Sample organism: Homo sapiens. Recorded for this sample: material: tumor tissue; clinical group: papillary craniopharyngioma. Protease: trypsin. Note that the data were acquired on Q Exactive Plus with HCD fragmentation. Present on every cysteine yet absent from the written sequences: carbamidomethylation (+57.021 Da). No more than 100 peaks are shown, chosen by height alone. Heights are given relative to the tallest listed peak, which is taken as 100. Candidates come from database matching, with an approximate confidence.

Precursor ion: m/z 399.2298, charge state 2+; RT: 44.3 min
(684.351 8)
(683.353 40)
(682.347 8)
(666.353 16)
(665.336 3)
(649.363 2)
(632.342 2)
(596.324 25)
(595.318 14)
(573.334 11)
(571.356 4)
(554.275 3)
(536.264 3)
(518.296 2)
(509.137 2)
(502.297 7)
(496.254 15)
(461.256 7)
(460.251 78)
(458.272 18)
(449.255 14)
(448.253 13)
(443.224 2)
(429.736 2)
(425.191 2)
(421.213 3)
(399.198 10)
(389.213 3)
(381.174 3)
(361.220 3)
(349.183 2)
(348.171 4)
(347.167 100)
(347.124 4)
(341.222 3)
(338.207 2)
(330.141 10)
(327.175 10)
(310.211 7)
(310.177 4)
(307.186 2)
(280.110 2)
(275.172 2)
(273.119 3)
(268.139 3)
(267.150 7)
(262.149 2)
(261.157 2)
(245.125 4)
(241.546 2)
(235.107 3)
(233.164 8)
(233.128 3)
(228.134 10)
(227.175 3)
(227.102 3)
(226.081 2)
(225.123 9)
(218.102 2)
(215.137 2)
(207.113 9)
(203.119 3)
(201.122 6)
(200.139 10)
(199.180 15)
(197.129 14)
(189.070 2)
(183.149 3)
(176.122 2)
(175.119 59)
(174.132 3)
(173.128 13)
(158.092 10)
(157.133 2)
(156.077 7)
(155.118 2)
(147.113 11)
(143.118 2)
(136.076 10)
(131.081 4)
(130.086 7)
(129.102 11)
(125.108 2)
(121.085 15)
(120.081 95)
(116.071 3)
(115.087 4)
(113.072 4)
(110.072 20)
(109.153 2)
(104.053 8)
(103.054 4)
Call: [-17.0265]-QLLGQQK (prob. 0.90)
PTMs: cyclisation to pyroglutamate on the N-terminus; Theoretical neutral mass: 796.4443 Da; Error: +0.9 ppm; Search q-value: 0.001; Protein match: 5-phosphohydroxy-L-lysine phospho-lyase (PHYKPL, Q8IUZ5); Position in protein: 345-351; Measured neutral mass: 796.445 Da; Order taken from the database: Q1-L2, G4-Q5
Labelled peaks: y1 +K 147.113, y2 +Q 275.172, y4 +GQ 460.251, y5 +L 573.334, b2 +[-17.0265]-QL 225.123, b3 +L 338.207, y1-H2O 129.102, y1-NH3 130.086, y4-NH3 443.224, b2-H2O 207.113, a2 197.129, a3 310.211, y4 M+1 461.256